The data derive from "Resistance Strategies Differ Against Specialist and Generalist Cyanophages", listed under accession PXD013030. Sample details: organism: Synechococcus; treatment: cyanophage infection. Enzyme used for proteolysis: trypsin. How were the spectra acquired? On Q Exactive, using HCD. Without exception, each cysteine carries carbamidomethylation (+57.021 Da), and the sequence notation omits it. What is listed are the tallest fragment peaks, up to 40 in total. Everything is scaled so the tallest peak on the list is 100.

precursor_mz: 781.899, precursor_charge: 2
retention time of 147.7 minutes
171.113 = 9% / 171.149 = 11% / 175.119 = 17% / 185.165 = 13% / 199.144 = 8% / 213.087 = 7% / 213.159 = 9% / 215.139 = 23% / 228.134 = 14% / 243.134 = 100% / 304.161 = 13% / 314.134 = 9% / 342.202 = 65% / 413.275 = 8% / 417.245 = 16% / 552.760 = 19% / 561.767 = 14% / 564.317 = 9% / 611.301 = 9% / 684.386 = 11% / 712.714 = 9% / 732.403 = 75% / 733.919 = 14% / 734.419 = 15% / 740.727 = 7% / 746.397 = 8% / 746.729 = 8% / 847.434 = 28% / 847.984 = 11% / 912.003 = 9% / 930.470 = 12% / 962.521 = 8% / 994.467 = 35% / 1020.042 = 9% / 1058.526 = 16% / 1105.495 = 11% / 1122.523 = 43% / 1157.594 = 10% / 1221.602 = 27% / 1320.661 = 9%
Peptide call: LQ(+0.98)VVQM(+15.99)DPAFLER
Chance of being right: 0.98
Could also be: none found
PTMs: deamidation on Q2 and oxidation on M6
Calculated mass: 1561.7810 Da
Measured neutral mass: 1561.783 Da
Residues the ladder does not order: L1-Q2, P8-A9
Peak labels: 171.149 [internal VV-CO]; 175.119 [y1]; 199.144 [internal VV]; 213.087 [internal DP]; 215.139 [a2]; 228.134 [internal VQ]; 243.134 [b2]; 304.161 [y2]; 342.202 [b3]; 417.245 [y3]; 552.760 [y9-H2O^2]; 561.767 [y9^2]; 564.317 [y4]; 611.301 [y10^2]; 732.403 [y6]; 847.434 [y7]; 930.470 [y8-CH4SO]; 994.467 [y8]; 1058.526 [y9-CH4SO]; 1105.495 [y9-NH3]; 1122.523 [y9]; 1157.594 [y10-CH4SO]; 1221.602 [y10]; 1320.661 [y11]